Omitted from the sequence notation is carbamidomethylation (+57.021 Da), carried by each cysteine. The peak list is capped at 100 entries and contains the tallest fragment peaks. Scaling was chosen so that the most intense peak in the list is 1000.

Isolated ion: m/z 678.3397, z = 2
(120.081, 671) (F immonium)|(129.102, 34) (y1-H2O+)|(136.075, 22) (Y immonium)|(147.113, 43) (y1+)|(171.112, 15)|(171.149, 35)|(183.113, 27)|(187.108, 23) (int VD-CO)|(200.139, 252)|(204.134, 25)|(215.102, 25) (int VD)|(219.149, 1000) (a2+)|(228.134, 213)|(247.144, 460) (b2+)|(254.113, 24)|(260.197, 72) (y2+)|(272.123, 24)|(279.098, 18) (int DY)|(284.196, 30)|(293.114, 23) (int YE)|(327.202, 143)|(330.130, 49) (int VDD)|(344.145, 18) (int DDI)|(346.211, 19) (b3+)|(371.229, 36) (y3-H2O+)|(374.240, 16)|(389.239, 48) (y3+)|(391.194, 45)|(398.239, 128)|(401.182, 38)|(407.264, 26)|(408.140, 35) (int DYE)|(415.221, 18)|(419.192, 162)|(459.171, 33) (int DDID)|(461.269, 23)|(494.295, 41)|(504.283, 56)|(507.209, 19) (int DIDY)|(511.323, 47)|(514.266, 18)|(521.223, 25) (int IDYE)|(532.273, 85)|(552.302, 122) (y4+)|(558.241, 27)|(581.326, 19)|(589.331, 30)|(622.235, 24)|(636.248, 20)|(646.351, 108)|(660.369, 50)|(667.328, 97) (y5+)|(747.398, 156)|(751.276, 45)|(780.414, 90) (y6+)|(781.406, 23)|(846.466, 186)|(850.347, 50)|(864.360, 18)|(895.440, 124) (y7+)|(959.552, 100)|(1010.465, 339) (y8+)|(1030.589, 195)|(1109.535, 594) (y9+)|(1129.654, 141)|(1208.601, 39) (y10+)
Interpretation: FVVDDIDYELK
Reliability: 99%
Other candidates: none found
Calculated mass: 1354.6656 Da
Precursor error: -0.6 ppm
Backbone bonds with an ion: 10 of 10
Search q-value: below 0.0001
Measured neutral mass: 1354.665 Da
Order not fixed by the main ion series: none
Apparently also in the isolation window: NIVAIVTGGASGLGK [z=2] - y2+ 204.134, b2+ 228.134, b3+ 327.202, y4+ 374.240, b4+ 398.239, y5+ 461.269, b5+ 511.323, y7+ 589.331, y8+ 646.351, y9+ 747.398, y10+ 846.466, y11+ 959.552, y12+ 1030.589, y13+ 1129.654

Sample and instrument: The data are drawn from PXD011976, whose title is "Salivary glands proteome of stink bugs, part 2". Material from Nezara viridula was analysed. Recorded for this sample: material: salivary glands; sex and stage: mature female; extract: soluble protein extract, trypsin digest. The protease here was trypsin. The experiment used Q Exactive Plus as its mass spectrometer.